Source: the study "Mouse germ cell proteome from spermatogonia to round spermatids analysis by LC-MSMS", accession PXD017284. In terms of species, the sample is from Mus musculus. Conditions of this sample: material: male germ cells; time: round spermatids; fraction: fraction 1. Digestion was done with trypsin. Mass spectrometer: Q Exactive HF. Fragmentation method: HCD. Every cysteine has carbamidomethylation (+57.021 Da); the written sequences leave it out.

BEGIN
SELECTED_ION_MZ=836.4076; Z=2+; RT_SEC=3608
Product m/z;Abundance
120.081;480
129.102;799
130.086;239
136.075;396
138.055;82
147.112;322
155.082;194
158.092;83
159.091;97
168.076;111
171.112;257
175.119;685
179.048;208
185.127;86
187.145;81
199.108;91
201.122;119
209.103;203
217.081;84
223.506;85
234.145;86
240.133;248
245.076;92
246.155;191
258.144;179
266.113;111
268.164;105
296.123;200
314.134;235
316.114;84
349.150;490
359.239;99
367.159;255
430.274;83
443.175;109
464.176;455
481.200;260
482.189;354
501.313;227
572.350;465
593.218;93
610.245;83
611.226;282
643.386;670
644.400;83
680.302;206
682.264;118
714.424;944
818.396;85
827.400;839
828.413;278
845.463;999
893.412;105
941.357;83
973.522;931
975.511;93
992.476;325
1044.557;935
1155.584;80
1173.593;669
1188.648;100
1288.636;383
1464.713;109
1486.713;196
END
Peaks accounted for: y(1) +R = 175.119; y(2) +A = 246.155; y(3) +L = 359.239; y(4) +A = 430.274; y(5) +A = 501.313; y(6) +A = 572.350; y(7) +A = 643.386; y(8) +A = 714.424; y(9) +M = 845.463; y(10) +Q = 973.522; y(11) +A = 1044.557; y(12) +E = 1173.593; y(13) +D = 1288.636; y(12)-H2O = 1155.584; b(2)-H2O = 168.076; b(3)-NH3 = 266.113; b(4)-NH3 = 367.159; b(5)-H2O = 481.200; b(5)-NH3 = 482.189; b(6)-H2O = 610.245; b(6)-NH3 = 611.226; b(7)-NH3 = 682.264; b(9)-NH3 = 941.357; a(2) = 158.092; precursor-H2O²⁺ = 827.400; internal-GP = 155.082; internal-PT-CO = 171.112; internal-AL = 185.127; internal-PT = 199.108; internal-TD = 217.081; internal-DE = 245.076; internal-PTD-H2O = 296.123; internal-PTD = 314.134; internal-DEA = 316.114; internal-PTDE = 443.175
Proposed peptide: QGPTDEAQMAAAAALAR
Match confidence: almost certain, 99%
Molecular formula: C68H114N22O25S
Calculated monoisotopic mass: 1670.8046 Da
Bonds covered: 13 of 16
Source protein: UBX domain-containing protein 6 (Ubxn6, Q99PL6)
Location: 46-62
Protein's organism: Mus musculus
Observed mass: 1670.801 Da